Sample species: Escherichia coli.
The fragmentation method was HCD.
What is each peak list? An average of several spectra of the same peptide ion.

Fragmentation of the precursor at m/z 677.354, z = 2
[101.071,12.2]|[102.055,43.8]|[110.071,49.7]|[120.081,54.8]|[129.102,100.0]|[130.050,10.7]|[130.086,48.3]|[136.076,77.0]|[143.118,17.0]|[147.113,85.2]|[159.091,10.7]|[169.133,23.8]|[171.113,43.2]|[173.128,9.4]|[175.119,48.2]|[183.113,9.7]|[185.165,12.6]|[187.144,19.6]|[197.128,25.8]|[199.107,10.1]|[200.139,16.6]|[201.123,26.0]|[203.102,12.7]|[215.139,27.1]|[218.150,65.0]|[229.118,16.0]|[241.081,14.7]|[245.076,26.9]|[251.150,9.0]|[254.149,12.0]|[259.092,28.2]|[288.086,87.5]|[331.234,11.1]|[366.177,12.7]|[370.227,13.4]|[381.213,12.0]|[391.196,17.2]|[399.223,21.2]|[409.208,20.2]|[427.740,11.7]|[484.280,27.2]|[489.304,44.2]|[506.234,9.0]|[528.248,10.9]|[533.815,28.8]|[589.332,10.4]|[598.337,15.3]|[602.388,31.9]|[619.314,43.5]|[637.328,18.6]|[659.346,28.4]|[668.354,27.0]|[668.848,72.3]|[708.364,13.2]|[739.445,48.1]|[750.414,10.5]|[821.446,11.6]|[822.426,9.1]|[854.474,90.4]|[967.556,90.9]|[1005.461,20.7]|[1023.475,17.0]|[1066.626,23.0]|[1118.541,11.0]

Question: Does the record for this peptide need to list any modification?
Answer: Yes, list carbamylation on the N-terminus.

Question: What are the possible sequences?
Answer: [Carbamyl]-DEVIDHLGTIAK 0.99

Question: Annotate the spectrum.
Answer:
| m/z | ion |
|---|---|
| 129.10 | y1-H2O |
| 967.56 | y9 |
| 854.47 | y8 |
| 288.09 | b2 |
| 147.11 | y1 |
| 218.15 | y2 |
| 110.07 | H immonium |
| 130.09 | y1-NH3 |
| 739.45 | y7 |
| 489.30 | y5 |
| 102.06 | E immonium |
| 171.11 | internal LG |
| 602.39 | y6 |
| 533.82 | y10++ |
| 484.28 | y9++ |
| 215.14 | internal TI |
| 668.35 | precursor-H2O++ |
| 201.12 | y2-NH3 |
| 197.13 | internal TI-H2O |
| 1066.63 | y10 |
| 1005.46 | b9-H2O |
| 187.14 | internal TI-CO |
| 143.12 | internal LG-CO |
| 1023.48 | b9 |
| 200.14 | y2-H2O |
| 229.12 | internal EV |
| 598.34 | y11++ |
| 370.23 | y7++ |
| 366.18 | internal IDH |
| 427.74 | y8++ |
| 331.23 | y3 |
| 1118.54 | b10-H2O |
| 589.33 | y11-H2O++ |
| 251.15 | internal HL |

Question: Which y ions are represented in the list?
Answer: y1, y2, y3, y5, y6, y7, y8, y9, y10 and y11.

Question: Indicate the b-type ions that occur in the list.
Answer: b2 and b9.

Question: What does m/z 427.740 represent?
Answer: The annotation at m/z 427.740 is y8++, which stands for the last 8 residues (DHLGTIAK), charge 2+.